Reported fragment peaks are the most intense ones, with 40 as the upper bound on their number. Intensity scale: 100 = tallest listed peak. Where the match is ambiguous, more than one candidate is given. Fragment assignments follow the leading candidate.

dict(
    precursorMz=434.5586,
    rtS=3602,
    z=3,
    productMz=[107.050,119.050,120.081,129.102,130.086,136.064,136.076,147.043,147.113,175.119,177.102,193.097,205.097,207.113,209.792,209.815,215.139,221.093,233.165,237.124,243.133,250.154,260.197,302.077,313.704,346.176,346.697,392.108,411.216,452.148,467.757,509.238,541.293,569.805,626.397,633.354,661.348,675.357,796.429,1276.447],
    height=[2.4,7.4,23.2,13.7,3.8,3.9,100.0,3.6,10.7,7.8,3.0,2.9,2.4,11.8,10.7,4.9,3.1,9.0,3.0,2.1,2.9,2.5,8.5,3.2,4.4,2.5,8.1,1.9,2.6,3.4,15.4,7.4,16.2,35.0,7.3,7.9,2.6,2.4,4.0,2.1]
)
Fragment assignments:
175.119,y1
346.697,y5 2+
411.216,y6 2+
467.757,y7 2+
541.293,y8 2+
569.805,y9 2+
221.093,b2
675.357,y5-NH3
193.097,a2
177.102,internal GF-CO
205.097,internal GF
215.139,internal IE-CO
243.133,internal IE
120.081,F immonium
136.076,Y immonium
Best match: YGFIETPYRR (near certain, 99%)
Formula: C61H88N16O16
Theoretical neutral mass: 1300.6564 Da
Precursor error: -1.9 ppm
Explained intensity: 63%
Cleavages seen: 6 of 9
Stretches of unproven order: T6-R9

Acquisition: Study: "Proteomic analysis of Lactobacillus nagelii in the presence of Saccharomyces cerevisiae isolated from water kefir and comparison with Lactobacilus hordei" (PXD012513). Label-free proteomics of water kefir lactic acid bacteria (Lactobacillus nagelii and Lactobacillus hordei) grown alone or in co-culture with Saccharomyces cerevisiae, to predict metabolic exchange between bacteria and yeast. Cultures were grown in water kefir medium for 10 h in triplicate; this dataset holds a single-culture L. hordei run. Conditions of this sample: organism: Liquorilactobacillus hordei; strain: TMW 1.1822; material: whole culture cells; treatment: none (single culture); time: 10 hour; medium: water kefir medium. Digest: trypsin. Which instrument and fragmentation? Q Exactive HF and HCD.